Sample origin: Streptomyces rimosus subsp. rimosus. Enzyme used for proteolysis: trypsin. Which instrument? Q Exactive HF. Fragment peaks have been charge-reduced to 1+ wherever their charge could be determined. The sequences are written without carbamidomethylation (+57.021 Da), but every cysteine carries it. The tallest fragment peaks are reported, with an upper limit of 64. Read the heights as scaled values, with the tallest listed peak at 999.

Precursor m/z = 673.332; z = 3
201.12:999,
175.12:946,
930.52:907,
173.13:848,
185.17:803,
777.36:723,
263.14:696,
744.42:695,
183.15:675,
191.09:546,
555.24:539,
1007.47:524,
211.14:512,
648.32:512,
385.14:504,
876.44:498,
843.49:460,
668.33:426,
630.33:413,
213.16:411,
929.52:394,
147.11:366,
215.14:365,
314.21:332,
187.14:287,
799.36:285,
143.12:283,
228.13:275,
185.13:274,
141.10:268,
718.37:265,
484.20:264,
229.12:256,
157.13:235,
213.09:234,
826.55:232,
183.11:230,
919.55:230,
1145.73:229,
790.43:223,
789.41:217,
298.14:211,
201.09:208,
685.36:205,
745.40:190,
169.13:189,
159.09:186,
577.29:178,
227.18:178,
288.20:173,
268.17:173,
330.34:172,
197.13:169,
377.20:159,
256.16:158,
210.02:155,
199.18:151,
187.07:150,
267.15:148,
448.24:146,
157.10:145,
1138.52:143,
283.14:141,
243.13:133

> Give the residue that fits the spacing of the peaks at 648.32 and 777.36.
Difference 129.04, in line with glutamate (E) (residue mass 129.04).

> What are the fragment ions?
147.11: y1
185.17: a2
213.16: b2
377.20: y3
385.14: int(PDGD)
448.24: y4
484.20: int(PDGDV)
555.24: int(PDGDVA)
577.29: y5
648.32: y6
777.36: y7
876.44: y8
1007.47: y9
1138.52: y10

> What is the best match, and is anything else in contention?
VLPDGDVAIMMVEAEATEK (0.99)

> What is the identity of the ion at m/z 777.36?
The ion y7 accounts for m/z 777.36: the last 7 residues (EAEATEK), charge 1+.

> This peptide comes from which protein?
Polyribonucleotide nucleotidyltransferase (pnp, A0ABY3YWZ8), residues 190 to 208.

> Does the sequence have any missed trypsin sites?
Missed cleavages: none.